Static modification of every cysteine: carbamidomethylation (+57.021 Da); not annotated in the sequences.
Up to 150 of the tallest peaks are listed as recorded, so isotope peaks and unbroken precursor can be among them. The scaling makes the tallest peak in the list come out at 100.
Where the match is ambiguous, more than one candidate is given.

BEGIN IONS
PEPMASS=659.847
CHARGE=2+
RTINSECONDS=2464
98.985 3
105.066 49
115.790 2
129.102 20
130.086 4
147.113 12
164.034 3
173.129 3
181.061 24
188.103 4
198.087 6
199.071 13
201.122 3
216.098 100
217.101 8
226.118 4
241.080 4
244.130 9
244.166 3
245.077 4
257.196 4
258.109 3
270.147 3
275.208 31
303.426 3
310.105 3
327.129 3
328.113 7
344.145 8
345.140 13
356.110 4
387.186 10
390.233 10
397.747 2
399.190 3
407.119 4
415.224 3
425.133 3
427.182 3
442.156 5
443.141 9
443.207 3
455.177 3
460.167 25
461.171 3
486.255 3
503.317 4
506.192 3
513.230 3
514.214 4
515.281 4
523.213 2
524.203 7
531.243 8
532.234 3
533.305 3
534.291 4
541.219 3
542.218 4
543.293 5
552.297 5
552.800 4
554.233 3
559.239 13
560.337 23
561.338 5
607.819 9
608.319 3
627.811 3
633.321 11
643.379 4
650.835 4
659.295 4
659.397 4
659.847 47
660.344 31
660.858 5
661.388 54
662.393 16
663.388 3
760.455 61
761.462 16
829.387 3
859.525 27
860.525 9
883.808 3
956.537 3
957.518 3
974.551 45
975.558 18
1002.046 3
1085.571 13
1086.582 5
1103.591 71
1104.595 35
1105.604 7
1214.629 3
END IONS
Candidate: SQEDVVTGLDKK
Assignment confidence: very strong, 99%
PTMs: none | Molecular formula: C55H95N15O22 | Theoretical neutral mass: 1317.6776 Da | Share of listed intensity explained: 73% | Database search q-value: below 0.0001 | Residues whose order the peaks leave open: S1-Q2, V6-T7
Explained peaks:
* 129.102 = y1-H2O
* 130.086 = y1-NH3
* 147.113 = y1
* 173.129 = int. VT-CO
* 188.103 = a2
* 198.087 = b2-H2O
* 199.071 = b2-NH3
* 201.122 = int. VT
* 216.098 = b2
* 217.101 = b2 isotope
* 244.130 = int. DK
* 245.077 = int. ED
* 257.196 = y2-H2O
* 258.109 = int. QE
* 275.208 = y2
* 327.129 = b3-H2O
* 328.113 = b3-NH3
* 344.145 = int. EDV
* 345.140 = b3
* 387.186 = int. TGLD
* 390.233 = y3
* 442.156 = b4-H2O
* 443.141 = b4-NH3
* 460.167 = b4
* 461.171 = b4 isotope
* 503.317 = y4
* 531.243 = a5
* 541.219 = b5-H2O
* 543.293 = y10-H2O(2+)
* 552.297 = y10(2+)
* 552.800 = y10(2+) isotope
* 559.239 = b5
* 560.337 = y5
* 561.338 = y5 isotope
* 607.819 = y11-NH3(2+)
* 608.319 = y11-NH3(2+) isotope
* 643.379 = y6-H2O
* 650.835 = precursor-H2O(2+)
* 659.847 = precursor(2+)
* 660.344 = precursor(2+) isotope
* 760.455 = y7
* 761.462 = y7 isotope
* 859.525 = y8
* 860.525 = y8 isotope
* 956.537 = y9-H2O
* 957.518 = y9-NH3
* 974.551 = y9
* 975.558 = y9 isotope
* 1103.591 = y10
* 1104.595 = y10 isotope
* 1105.604 = y10 2nd isotope
* 1214.629 = y11-NH3

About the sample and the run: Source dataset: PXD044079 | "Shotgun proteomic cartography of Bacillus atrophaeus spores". Sampled organism(s): Bacillus atrophaeus ATCC 9372. Experimental condition: strain: ATCC 9372; material: spores; extract: SDS-PAGE single band, trypsin digest. Enzyme used for proteolysis: trypsin. Measured on Q Exactive HF.